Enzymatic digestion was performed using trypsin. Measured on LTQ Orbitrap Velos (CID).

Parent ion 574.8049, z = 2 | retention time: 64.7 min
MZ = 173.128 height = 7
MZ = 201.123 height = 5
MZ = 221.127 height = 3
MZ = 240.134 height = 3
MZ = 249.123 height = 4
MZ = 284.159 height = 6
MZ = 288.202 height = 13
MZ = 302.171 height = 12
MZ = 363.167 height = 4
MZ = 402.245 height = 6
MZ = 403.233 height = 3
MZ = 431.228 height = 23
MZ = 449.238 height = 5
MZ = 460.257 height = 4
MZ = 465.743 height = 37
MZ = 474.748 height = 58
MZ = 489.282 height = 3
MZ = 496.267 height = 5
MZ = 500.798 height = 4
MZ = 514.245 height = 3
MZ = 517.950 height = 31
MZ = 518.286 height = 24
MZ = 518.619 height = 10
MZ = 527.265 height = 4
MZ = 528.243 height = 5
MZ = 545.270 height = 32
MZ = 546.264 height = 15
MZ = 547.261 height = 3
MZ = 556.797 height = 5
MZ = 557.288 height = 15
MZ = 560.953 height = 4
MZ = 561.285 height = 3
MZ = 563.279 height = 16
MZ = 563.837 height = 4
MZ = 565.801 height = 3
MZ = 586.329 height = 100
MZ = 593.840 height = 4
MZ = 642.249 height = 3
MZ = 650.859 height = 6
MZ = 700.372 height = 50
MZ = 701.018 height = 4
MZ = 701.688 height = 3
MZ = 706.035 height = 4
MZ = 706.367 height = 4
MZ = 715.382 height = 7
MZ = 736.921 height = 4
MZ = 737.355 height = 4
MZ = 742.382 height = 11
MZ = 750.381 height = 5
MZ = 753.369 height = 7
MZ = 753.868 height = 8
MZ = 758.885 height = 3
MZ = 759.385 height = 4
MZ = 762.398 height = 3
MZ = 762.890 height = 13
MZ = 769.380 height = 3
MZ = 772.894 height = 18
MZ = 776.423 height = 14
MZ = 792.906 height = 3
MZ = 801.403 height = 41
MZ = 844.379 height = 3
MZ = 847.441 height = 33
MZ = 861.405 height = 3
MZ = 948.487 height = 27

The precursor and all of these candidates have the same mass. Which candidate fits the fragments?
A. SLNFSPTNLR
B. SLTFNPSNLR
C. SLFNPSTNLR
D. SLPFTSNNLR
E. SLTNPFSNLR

B, peptide SLTFNPSNLR.

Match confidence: confident
Annotated peaks: 288.202 [y2 +LR], 402.245 [y3 +N], 489.282 [y4 +S], 586.329 [y5 +P], 700.372 [y6 +N], 847.441 [y7 +F], 948.487 [y8 +T], 474.748 [y8++], 201.123 [b2 +SL], 302.171 [b3 +T], 449.238 [b4 +F], 563.279 [b5 +N], 861.405 [b8 +PSN], 465.743 [y8-H2O++], 284.159 [b3-H2O], 431.228 [b4-H2O], 545.270 [b5-H2O], 844.379 [b8-NH3], 173.128 [a2], 565.801 [prec-H2O++], 221.127 [int TF-CO], 249.123 [int TF], 363.167 [int TFN]